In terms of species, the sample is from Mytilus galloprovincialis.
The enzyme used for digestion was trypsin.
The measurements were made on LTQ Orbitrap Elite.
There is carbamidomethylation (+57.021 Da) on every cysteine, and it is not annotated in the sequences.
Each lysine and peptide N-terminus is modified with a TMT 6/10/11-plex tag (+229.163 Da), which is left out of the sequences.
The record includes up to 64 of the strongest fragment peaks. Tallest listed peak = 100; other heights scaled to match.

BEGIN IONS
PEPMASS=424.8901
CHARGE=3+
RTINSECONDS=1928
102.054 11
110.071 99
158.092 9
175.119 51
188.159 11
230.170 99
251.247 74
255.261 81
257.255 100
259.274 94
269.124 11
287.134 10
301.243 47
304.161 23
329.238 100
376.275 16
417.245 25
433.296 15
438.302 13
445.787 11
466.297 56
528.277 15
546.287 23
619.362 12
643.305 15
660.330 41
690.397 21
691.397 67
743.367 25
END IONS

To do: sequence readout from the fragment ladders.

For precursor m/z 424.8901 and charge 3+: neutral mass 1271.648 Da.

Series: y; read from: C-terminus; start: water plus a proton (19.018):
y1 175.119: +156.101 = R
y2 304.161: +129.042 = E
y3 417.245: +113.084 = L/I
y4 546.287: +129.042 = E
y5 660.330: +114.043 = N
MH+ minus the last y ion: 612.33 = an unread stretch

b ladder as read from the N-terminus, with a proton (1.007) as the base:
b1 329.238: +328.231 = V with the terminal +229.16
b2 466.297: +137.059 = H

Given the precursor mass, the b ion at 466.297 and the y ion at 660.330 break bonds that are 147.04 apart: M(+15.99)

The match is VHM[Oxidation]NELER (calculated mass 1271.650 Da). The masses do not tell L from I, so that choice is not read from the ladders.

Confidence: very strong, 99%
Ion assignments: 175.119 is y1, 304.161 is y2, 417.245 is y3, 546.287 is y4, 660.330 is y5, 329.238 is b1, 466.297 is b2, 158.092 is y1-17, 287.134 is y2-17, 528.277 is y4-18, 643.305 is y5-17, 743.367 is y6-64, 301.243 is a1, 438.302 is a2, 102.054 is imm E, 110.071 is imm H, 230.170 is intact tag